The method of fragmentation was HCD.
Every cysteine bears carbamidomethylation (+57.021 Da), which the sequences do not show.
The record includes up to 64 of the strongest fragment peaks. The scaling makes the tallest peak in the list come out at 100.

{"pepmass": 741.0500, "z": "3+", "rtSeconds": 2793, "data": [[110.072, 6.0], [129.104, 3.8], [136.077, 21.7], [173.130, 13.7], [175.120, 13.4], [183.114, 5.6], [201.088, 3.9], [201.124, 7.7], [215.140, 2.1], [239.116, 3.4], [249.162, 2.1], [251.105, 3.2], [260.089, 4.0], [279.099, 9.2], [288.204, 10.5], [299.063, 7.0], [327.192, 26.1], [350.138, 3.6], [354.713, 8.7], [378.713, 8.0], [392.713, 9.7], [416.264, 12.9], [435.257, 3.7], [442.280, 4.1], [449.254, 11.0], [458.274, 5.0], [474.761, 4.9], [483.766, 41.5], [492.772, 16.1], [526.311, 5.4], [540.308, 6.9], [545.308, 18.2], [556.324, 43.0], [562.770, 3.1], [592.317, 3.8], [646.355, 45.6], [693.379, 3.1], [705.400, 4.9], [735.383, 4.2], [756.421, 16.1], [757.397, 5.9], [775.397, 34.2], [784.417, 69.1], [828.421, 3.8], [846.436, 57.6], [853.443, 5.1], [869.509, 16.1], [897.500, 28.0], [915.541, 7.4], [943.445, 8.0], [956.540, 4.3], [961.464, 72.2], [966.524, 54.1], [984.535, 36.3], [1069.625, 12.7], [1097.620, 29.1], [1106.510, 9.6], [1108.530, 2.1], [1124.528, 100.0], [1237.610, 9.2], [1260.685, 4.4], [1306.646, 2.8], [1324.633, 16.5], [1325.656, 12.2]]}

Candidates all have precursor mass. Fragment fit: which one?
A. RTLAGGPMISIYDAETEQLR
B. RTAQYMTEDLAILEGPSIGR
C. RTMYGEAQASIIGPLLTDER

A, sequence RTLAGGPMISIYDAETEQLR. How many b and y ions match? 22 for A, 1 for B and 1 for C.

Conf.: high, 99%
Fragment assignments: y1 (175.120), y2 (288.204), y3 (416.264), y4 (545.308), y5 (646.355), y6 (775.397), y7 (846.436), y8 (961.464), y9 (1124.528), y9²⁺ (562.770), y10 (1237.610), b4 (442.280), b6 (556.324), b7²⁺ (327.192), b8 (784.417), b8²⁺ (392.713), b9 (897.500), b9²⁺ (449.254), b10 (984.535), b10²⁺ (492.772), b11 (1097.620), b12 (1260.685), y7-H2O (828.421), y8-H2O (943.445), y9-H2O (1106.510), y11-H2O (1306.646), b10-H2O (966.524), b10-H2O²⁺ (483.766), b11-H2O²⁺ (540.308), a8 (756.421), a9 (869.509), a10 (956.540), a11 (1069.625), p-NH3³⁺ (735.383), int IS-CO (173.130), int IS-H2O (183.114), int AE (201.088), int IS (201.124), int TL (215.140), int YD-CO (251.105), int YD (279.099), int YDA (350.138), Imm-Y (136.077)